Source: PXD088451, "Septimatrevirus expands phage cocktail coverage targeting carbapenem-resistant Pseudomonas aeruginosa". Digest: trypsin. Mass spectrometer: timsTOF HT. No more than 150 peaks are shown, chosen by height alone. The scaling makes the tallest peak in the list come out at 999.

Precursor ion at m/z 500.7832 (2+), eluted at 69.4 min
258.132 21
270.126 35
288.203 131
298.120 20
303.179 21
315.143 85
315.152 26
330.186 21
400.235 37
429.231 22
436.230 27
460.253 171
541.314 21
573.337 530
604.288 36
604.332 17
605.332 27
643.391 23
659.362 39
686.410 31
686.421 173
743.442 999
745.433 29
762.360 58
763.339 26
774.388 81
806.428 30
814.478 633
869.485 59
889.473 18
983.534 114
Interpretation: WAGIIGDIR
Confidence in the match: 99%
Modifications: none
Formula: C46H73N13O12
Monoisotopic mass: 999.5502 Da
Error: +1.7 ppm
Cleavages seen: 6 of 8
Observed mass: 999.552 Da
Termini: one end was not made by the enzyme
Order not fixed by the main ion series: G6-D7, I8-R9
Assignments: {"288.203": "y2", "315.143": "b3", "460.253": "y4", "541.314": "b5", "573.337": "y5", "686.421": "y6", "743.442": "y7", "814.478": "y8"}